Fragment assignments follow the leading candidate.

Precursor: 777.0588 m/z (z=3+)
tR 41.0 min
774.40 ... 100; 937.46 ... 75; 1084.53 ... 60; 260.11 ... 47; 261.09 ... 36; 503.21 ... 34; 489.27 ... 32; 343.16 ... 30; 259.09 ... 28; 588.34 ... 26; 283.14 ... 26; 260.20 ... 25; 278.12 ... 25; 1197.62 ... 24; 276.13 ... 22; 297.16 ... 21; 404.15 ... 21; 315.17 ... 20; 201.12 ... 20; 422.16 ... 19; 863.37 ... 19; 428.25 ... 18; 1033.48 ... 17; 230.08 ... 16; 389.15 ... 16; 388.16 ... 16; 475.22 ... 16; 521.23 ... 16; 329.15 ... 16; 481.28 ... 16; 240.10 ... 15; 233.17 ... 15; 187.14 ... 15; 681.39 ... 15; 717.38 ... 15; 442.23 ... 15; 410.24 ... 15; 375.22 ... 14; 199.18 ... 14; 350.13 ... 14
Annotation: y2 +IK 260.20; y3 +D 375.22; y4 +N 489.27; y5 +V 588.34; y6 +E 717.38; y7 +G 774.40; y8 +Y 937.46; y9 +F 1084.53; y10 +I 1197.62; b2 +EE 259.09; b3 +Y 422.16; b4 +V 521.23; b7 +LND 863.37; b9 +IG 1033.48; b3-H2O 404.15; b4-H2O 503.21; internal-ND 230.08; internal-VND 329.15; internal-LND 343.16; internal-YGE 350.13; internal-VLND 442.23
Proposed peptide: EEYVLNDIGVIFYGEVNDIK
Confidence in the match: very high, 99%
Modifications: none; Formula: C107H161N23O35; Calculated monoisotopic mass: 2328.1525 Da; Precursor mass error: +0.9 ppm; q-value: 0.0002; Protein match: Coagulation factor XIII A chain (F13A1, P00488); Protein positions: 203-222; Precursor neutral mass: 2328.155 Da

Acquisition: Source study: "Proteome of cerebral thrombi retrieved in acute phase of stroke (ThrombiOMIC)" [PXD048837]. Sampled organism(s): Homo sapiens. Recorded for this sample: material: cerebral thrombus; clinical group: acute ischemic stroke with large vessel occlusion; treatment: mechanical thrombectomy; extract: gel portion 130-40 kDa, in-gel tryptic digest. The protease used was trypsin. These are HCD spectra acquired on Q Exactive.